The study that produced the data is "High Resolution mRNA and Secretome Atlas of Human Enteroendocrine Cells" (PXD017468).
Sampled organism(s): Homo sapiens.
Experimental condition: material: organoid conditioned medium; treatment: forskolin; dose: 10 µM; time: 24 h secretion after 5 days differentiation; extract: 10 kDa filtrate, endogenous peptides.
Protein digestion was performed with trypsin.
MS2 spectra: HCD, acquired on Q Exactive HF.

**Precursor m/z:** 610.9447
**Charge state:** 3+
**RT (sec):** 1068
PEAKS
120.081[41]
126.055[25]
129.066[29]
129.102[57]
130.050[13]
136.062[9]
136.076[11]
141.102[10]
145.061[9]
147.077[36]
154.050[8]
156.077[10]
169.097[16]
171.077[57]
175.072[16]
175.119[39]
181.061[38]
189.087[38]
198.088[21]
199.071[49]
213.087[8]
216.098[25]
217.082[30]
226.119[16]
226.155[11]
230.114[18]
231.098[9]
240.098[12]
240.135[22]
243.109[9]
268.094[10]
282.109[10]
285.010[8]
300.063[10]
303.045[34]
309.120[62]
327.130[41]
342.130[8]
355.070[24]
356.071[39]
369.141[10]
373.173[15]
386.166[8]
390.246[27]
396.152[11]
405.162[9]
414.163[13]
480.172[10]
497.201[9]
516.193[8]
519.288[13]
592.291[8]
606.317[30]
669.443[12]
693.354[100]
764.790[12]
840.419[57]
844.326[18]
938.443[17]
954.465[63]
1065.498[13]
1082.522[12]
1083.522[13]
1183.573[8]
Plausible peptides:
1. ESQSTDTQNFSSESKR, probability 99%
Modifications: none
Monoisotopic mass: 1829.8028 Da
Precursor error: +5.2 ppm
Explained intensity: 51%
Cleavages seen: 10 of 15
Peptide ends: one end was not made by the enzyme
Labelled peaks:
immonium F 120.081
int. SS-CO 147.077
int. SS 175.072
y1+ 175.119
a2+ 189.087
int. SQ-H2O 198.088
b2-H2O+ 199.071
int. SQ 216.098
b2+ 217.082
int. TQ 230.114
int. QN 243.109
b3-H2O+ 327.130
y3+ 390.246
int. STDT 405.162
b4-H2O+ 414.163
b5-NH3+ 516.193
y4+ 519.288
y10++ 592.291
y5+ 606.317
y6+ 693.354
y7+ 840.419
y8+ 954.465
y9-NH3+ 1065.498
y9+ 1082.522
y9+ isotope 1083.522
y10+ 1183.573